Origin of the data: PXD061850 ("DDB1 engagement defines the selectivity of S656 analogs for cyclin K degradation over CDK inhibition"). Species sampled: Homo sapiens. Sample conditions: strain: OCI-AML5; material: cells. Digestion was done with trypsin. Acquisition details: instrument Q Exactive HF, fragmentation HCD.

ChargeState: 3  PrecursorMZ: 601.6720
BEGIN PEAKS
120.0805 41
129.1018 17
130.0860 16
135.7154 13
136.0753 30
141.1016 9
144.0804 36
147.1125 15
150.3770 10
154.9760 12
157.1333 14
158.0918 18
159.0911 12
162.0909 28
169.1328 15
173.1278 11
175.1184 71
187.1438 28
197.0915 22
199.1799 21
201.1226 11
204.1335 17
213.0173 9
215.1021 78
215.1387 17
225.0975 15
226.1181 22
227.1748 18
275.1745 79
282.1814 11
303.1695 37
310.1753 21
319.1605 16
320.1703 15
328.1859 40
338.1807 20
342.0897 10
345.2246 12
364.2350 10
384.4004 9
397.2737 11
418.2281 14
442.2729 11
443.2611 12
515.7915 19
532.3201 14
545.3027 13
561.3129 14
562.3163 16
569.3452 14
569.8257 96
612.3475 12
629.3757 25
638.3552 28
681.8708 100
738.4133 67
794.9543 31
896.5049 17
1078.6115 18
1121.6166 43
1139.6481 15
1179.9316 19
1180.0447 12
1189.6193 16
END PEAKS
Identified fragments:
175.12: y1 +R
532.32: y4 +PFL
629.38: y5 +P
569.83: y9++
638.36: y10++ +H
681.87: y11++ +S
738.41: y12++ +L
794.95: y13++ +L
215.10: b2 +[+42.0106]-AT
328.19: b3 +L
158.09: y1-NH3
612.35: y5-NH3
896.50: y7-NH3
1121.62: y9-NH3
561.31: y9-NH3++
197.09: b2-H2O
310.18: b3-H2O
173.13: LS-CO internal
187.14: TL-CO internal
199.18: LL-CO internal
201.12: LS internal
215.14: TL internal
225.10: SH internal
226.12: PQ internal
227.17: LL internal
320.17: LSH-H2O internal
338.18: LSH internal
120.08: imm. F
Sequence: [+42.0106]-ATLLSHPQQRPPFLR
Est. probability: 0.99
Formula: C82H131N25O21 | Taxon: Homo sapiens | Neutral mass: 1801.994 Da | Order taken from the database: A1-T2, P7-R10, P12-L14